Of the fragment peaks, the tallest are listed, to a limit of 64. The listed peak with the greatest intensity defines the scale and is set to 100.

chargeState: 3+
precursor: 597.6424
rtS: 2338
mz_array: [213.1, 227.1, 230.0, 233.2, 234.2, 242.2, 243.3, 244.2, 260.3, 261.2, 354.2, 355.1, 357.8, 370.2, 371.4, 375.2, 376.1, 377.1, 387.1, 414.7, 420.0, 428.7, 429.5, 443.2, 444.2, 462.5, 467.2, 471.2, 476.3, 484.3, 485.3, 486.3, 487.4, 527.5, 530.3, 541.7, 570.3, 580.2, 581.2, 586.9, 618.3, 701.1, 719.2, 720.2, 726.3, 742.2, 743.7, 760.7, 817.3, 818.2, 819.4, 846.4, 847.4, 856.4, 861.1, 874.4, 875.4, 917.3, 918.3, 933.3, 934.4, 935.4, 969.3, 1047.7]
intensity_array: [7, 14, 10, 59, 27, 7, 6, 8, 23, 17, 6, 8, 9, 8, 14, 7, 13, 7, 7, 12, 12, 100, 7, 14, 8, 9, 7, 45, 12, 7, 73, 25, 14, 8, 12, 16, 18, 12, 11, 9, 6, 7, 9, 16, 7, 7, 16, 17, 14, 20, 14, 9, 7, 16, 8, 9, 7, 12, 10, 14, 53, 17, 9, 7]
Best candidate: ASIDRFQVMQEPELK, very strong, 98%
PTMs: none; Monoisotopic mass: 1789.9033 Da; Mass error: +1.2 ppm; Explained intensity: 18%; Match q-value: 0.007; Protein's organism: Bacillus subtilis; Order not fixed by the main ion series: A1-S2, R5-V8, M9-E13, L14-K15
Annotated peaks: 428.7 y7-H2O++ | 260.3 y2+ | 760.7 y12++ | 817.3 y13++ | 874.4 y7+ | 244.2 a3+ | 387.1 b4+ | 242.2 y2-H2O+

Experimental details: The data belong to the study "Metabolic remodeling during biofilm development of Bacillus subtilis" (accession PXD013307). Sampled organism(s): Bacillus subtilis subsp. subtilis NCIB 3610 = ATCC 6051 = DSM 10. Recorded for this sample: strain: NCIB 3610; material: pellicle biofilm cells; time: 28 h. Proteins were subjected to digestion with trypsin. Fragmentation = HCD. MS2 resolution: low (0.5 m/z tolerance).